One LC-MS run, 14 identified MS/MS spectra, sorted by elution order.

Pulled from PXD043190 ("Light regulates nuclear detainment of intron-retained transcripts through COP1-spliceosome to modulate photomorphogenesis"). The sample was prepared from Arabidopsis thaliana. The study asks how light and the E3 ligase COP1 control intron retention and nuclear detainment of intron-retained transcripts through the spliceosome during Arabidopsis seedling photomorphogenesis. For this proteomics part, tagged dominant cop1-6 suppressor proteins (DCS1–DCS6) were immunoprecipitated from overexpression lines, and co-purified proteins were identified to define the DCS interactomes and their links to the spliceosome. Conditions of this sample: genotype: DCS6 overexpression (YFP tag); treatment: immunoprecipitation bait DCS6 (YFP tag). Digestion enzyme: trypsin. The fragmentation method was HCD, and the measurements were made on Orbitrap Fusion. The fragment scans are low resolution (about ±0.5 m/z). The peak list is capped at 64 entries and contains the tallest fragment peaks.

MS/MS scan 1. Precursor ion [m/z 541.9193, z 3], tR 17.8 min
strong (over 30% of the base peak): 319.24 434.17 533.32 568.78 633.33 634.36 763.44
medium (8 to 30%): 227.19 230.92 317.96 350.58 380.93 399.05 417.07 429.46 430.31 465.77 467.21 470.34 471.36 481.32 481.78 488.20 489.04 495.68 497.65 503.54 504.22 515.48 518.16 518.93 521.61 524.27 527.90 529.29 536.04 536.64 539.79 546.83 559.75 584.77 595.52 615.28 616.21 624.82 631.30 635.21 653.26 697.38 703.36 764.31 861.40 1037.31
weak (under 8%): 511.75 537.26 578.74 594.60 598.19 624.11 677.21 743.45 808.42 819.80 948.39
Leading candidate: DDKETSGKETVDGSR, probability 0.99
Mods: none; Formula: C63H106N20O30; Intensity explained: 47%
Peak assignments:
y6	634.36
y4	434.17
y3	319.24
y5	533.32
y11++	568.78
y7	763.44
y12++	633.33
b9++	495.68
b4	488.20
y7 isotope	764.31
precursor-H2O+++	536.04
b12++	653.26
b8	861.40
y13++	697.38
y6 isotope	635.21
y9	948.39

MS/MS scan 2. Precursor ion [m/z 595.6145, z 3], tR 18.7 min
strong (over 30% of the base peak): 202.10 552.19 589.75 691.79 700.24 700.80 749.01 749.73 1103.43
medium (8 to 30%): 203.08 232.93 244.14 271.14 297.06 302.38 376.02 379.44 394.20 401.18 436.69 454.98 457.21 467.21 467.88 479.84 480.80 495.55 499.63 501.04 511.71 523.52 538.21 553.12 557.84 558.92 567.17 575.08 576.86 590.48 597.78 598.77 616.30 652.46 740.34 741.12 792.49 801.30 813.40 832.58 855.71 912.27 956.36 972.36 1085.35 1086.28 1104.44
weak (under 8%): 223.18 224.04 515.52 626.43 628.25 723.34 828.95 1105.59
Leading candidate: SNSPPAKPEHNGSYGSR, probability 0.99
Mods: none; Formula: C74H113N25O27; Intensity explained: 43%
Peak assignments:
precursor-H2O+++	589.75
y13++	700.24
y14++	749.01
b2	202.10
y10++	552.19
y10	1103.43
y11++	616.30
y15++	792.49
y10 isotope	1104.44
b3-H2O	271.14
b13++	652.46
b10++	523.52
y7	740.34
y2-H2O	244.14
b9++	454.98
y6	626.43
y7-NH3	723.34

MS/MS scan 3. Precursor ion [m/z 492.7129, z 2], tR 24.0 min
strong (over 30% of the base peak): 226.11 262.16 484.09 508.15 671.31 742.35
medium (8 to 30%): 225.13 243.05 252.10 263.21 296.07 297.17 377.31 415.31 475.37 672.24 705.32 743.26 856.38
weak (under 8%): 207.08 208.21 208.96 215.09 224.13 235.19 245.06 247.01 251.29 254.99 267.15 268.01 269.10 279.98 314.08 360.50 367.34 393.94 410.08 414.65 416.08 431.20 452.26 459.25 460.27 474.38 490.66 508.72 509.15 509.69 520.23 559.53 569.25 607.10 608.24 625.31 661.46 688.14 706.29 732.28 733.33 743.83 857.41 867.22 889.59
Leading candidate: QNAYMDSR, probability 0.99
Mods: none; Formula: C39H61N13O15S; Intensity explained: 70%
Peak assignments:
y2	262.16
y4	508.15
y5	671.31
precursor-H2O++	484.09
y6	742.35
b2-NH3	226.11
y3	377.31
y5 isotope	672.24
b6-H2O	705.32
b3-NH3	297.17
y6 isotope	743.26
y7	856.38
b2-H2O	225.13
b2	243.05
b3-H2O	296.07
y7 isotope	857.41
b4-NH3	460.27
b3	314.08
a2	215.09
b4-H2O	459.25

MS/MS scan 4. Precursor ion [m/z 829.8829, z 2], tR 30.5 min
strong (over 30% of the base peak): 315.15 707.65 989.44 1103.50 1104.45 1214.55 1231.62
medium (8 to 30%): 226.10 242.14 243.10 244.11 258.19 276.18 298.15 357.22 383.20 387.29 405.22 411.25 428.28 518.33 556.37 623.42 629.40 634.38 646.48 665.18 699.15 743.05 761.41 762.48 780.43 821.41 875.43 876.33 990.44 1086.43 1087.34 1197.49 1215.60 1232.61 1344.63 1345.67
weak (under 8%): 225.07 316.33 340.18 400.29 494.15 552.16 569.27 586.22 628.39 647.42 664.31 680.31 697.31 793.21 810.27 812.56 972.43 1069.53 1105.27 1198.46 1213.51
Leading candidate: ANELQNNNDQLEEK, probability 0.99
Mods: none; Formula: C66H107N21O29; Intensity explained: 71%
Peak assignments:
b3	315.15
y9	1103.50
y10-NH3	1214.55
y9 isotope	1104.45
y10	1231.62
y8	989.44
y4	518.33
y2	276.18
b3-NH3	298.15
y7	875.43
y10-NH3 isotope	1215.60
y5	646.48
b4	428.28
y3-H2O	387.29
y3	405.22
y10 isotope	1232.61
y9-NH3	1086.43
y6	761.41
y11	1344.63
y2-H2O	258.19
y5-NH3	629.40
b4-NH3	411.25
y11 isotope	1345.67
y8 isotope	990.44
y7 isotope	876.33
b5	556.37
y9-NH3 isotope	1087.34
y5 isotope	647.42
y10-H2O	1213.51
y8-NH3	972.43
y5-H2O	628.39
y9++	552.16
a4	400.29

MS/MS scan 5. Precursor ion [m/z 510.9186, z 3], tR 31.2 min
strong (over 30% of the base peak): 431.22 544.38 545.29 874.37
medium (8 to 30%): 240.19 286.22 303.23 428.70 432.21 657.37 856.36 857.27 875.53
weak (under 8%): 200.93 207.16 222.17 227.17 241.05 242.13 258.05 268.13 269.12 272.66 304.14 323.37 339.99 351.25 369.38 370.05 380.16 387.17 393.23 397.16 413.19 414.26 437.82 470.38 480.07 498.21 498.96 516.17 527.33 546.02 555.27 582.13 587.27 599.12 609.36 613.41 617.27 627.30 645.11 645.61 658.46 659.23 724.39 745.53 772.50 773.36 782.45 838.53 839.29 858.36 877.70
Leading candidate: EKEEENDILQQR, probability 0.99
Mods: none; Formula: C62H103N19O26; Intensity explained: 70%
Peak assignments:
y4	544.38
y3	431.22
b7	874.37
y4 isotope	545.29
b7 isotope	875.53
y5	657.37
b7-H2O	856.36
y2	303.23
b2-H2O	240.19
y3 isotope	432.21
b7-H2O++	428.70
y2-NH3	286.22
y3-NH3	414.26
b4-H2O	498.21
y4-NH3	527.33
y5 isotope	658.46
y6	772.50
b5-H2O	627.30
b4	516.17
b3	387.17
b6++	380.16

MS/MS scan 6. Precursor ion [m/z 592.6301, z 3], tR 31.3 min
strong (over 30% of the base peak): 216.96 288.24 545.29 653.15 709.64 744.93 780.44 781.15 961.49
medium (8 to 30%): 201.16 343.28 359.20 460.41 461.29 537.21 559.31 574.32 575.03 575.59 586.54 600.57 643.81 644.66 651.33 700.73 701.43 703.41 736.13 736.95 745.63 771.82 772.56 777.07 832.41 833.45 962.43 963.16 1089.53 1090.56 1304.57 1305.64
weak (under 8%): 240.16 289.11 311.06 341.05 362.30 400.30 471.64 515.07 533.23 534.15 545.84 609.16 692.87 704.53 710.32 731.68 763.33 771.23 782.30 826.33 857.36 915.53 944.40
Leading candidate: SEAALSQKEEENTALR, probability 0.99
Mods: none; Formula: C72H122N22O30; Intensity explained: 62%
Peak assignments:
y11++	653.15
b2	216.96
y14++	780.44
y12++ or b13++	709.64
y13++ or b14++	744.93
y8	961.49
y2	288.24
y9++	545.29
y9	1089.53
y8 isotope	962.43
y7	832.41
y11-H2O++	643.81
y3	359.20
y5	574.32
y9 isotope	1090.56
y4	460.41
y7 isotope	833.45
y11	1304.57
y6	703.41
b6	559.31
b10++	537.21
b4-H2O	341.05
y10++	609.16

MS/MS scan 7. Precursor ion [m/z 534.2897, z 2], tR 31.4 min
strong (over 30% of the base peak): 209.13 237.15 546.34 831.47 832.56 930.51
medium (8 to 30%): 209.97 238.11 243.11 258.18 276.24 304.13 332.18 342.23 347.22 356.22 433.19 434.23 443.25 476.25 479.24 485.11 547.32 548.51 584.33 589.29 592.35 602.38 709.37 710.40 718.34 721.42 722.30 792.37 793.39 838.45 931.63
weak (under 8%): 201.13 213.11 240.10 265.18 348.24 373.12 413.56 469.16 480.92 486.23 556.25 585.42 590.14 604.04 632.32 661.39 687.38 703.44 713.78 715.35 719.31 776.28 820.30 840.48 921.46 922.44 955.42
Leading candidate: HVIELEAEK, probability 0.99
Mods: none; Formula: C47H78N12O16; Intensity explained: 60%
Peak assignments:
y7	831.47
a2	209.13
b2	237.15
y7 isotope	832.56
y8	930.51
y8 isotope	931.63
y3	347.22
b4	479.24
y6	718.34
y2	276.24
b6	721.42
b7	792.37
y4	476.25
y5	589.29
b3-H2O	332.18
y2-H2O	258.18
b5	592.35
b7 isotope	793.39
b8	921.46
y6 isotope	719.31
b6-H2O	703.44
y5 isotope	590.14

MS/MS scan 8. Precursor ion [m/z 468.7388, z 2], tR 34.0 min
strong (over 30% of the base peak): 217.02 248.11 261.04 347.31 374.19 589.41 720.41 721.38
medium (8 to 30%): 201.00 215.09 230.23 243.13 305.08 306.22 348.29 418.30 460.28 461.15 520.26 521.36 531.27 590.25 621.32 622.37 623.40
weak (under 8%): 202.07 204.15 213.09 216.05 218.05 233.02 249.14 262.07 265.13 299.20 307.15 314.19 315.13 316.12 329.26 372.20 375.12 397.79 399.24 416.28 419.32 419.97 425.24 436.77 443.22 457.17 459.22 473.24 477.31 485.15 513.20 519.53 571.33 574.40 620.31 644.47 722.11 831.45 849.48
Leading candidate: SEMEIVTK, probability 0.99
Mods: none; Formula: C39H69N9O15S; Intensity explained: 48%
Peak assignments:
y6	720.41
b2	217.02
y2	248.11
y6 isotope	721.38
y5	589.41
y3	347.31
y4	460.28
y2-H2O	230.23
y7-H2O	831.45
y7	849.48
y5-H2O	571.33
y3-H2O	329.26
b4-H2O	459.22
b4	477.31

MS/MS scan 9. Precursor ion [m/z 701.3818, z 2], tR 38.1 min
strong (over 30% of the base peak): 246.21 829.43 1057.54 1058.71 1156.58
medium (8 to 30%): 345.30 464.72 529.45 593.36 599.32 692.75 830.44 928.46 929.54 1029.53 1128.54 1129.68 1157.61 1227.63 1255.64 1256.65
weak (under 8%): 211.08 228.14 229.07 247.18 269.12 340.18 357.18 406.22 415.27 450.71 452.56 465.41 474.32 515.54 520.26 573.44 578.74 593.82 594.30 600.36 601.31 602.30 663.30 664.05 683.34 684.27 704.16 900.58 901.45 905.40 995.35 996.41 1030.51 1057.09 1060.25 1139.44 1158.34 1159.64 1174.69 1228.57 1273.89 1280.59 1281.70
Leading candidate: ARELETEVEVVK, probability 0.99
Mods: none; Formula: C60H104N16O22; Intensity explained: 68%
Peak assignments:
b9	1057.54
b10	1156.58
b9 isotope	1058.71
b7	829.43
y2	246.21
b9++	529.45
b11	1255.64
b8	928.46
b8++	464.72
a11	1227.63
b11 isotope	1256.65
b7 isotope	830.44
a10	1128.54
y3	345.30
b5	599.32
a9	1029.53
b3	357.18
y5	573.44
b2-NH3	211.08
b6-NH3	683.34
y4	474.32
b5 isotope	600.36
y10	1174.69
b3-NH3	340.18

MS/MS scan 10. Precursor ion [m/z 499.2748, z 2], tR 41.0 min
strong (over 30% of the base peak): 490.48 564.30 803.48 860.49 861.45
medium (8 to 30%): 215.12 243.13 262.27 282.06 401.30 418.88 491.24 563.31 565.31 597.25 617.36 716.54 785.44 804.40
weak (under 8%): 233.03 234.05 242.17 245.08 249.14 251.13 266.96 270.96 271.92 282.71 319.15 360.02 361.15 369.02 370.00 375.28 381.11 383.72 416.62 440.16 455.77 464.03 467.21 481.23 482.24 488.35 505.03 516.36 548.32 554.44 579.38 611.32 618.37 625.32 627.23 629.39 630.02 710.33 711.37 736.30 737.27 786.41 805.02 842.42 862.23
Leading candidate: HGSVTDLLR, probability 0.99
Mods: none; Formula: C42H72N14O14; Intensity explained: 53%
Peak assignments:
y8	860.49
y8 isotope	861.45
y7	803.48
precursor-H2O++	490.48
y7 isotope	804.40
y3	401.30
y5	617.36
y6	716.54
b3	282.06
b6	597.25
y7-H2O	785.44
b4	381.11
y8-H2O	842.42
b7	710.33
b5	482.24
y4	516.36
y5 isotope	618.37

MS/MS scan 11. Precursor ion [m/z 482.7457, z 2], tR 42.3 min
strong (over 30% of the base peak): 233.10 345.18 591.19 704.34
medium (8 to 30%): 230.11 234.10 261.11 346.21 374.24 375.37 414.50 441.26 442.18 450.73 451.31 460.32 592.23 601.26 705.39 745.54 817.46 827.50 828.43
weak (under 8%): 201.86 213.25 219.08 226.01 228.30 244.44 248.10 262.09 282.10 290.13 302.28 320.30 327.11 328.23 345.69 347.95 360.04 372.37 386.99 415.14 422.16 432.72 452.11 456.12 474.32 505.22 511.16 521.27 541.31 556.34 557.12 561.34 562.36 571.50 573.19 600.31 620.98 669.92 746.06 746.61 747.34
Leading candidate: M[Oxidation]LLMDPTK, probability 0.99
Mods: oxidation on M1; Formula: C41H73N9O13S2; Intensity explained: 48%
Peak assignments:
y3	345.18
y6	704.34
a2	233.10
y5	591.19
b3	374.24
y6 isotope	705.39
b2	261.11
y4	460.32
y2-H2O	230.11
y7	817.46
y2	248.10
y5-H2O	573.19
b4	505.22

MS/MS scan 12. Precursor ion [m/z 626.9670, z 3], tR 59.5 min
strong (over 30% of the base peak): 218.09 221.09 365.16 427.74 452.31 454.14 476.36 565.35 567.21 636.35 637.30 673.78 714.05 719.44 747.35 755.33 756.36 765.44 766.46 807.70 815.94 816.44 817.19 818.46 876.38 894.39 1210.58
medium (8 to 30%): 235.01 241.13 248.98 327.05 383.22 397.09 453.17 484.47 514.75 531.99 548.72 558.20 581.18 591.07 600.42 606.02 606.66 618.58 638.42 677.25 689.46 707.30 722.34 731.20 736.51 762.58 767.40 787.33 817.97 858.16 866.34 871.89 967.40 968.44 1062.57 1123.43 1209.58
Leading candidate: M[Oxidation]TGINHSDLEEALSFAK, probability 0.99
Mods: oxidation on M1; Formula: C80H127N21O29S; Intensity explained: 41%
Peak assignments:
y4	452.31
y5	565.35
y7	765.44
y6	636.35
y2	218.09
y8	894.39
y15++	815.94
y7 isotope	766.46
y12++	673.78
y3	365.16
a2	221.09
b2	248.98
y13++	731.20
y11	1209.58
y16++	866.34
y7++	383.22
b10++	558.20
b10-H2O++	548.72
y4 isotope	453.17
b9-H2O	967.40
y14++	787.33

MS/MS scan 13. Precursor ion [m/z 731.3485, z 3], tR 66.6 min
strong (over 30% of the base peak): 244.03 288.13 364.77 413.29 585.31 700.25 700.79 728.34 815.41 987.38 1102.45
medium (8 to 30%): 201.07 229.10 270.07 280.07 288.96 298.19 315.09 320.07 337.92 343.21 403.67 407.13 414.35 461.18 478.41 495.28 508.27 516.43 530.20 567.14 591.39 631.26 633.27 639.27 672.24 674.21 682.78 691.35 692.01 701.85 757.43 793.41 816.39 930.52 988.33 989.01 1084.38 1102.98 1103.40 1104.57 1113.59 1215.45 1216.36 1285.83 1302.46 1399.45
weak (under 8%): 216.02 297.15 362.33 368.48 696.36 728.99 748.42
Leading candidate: GGEVYSSLPSLDGDSPDLDIR, probability 0.99
Mods: none; Formula: C93H146N24O37; Intensity explained: 54%
Peak assignments:
y6	728.34
y2	288.13
y7	815.41
b3	244.03
y13++	700.25
y10	1102.45
y9	987.38
y6++	364.77
y7 isotope	816.39
y13-H2O++	691.35
y9 isotope	988.33
b4	343.21
y5	631.26
y8	930.52
a4	315.09
b8	793.41
y11	1215.45
y12	1302.46
y2-H2O	270.07
a3	216.02
b6++	297.15

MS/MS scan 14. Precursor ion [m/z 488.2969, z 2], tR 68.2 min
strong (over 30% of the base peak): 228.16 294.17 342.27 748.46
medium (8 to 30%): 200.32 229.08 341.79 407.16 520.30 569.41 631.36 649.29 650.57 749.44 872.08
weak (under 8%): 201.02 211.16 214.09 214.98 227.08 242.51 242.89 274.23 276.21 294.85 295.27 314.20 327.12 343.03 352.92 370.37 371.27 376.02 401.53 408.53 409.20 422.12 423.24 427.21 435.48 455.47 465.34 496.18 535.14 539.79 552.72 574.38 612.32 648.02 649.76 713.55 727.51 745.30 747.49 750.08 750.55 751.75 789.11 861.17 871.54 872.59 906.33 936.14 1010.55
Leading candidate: NIVEIIFK, probability 0.99
Mods: none; Formula: C47H78N10O12; Intensity explained: 53%
Peak assignments:
y6	748.46
b2	228.16
y2	294.17
y3	407.16
y5	649.29
y6 isotope	749.44
a2	200.32
y4	520.30
y5-H2O	631.36
b5	569.41
y2-H2O	276.21
b2-NH3	211.16
b3	327.12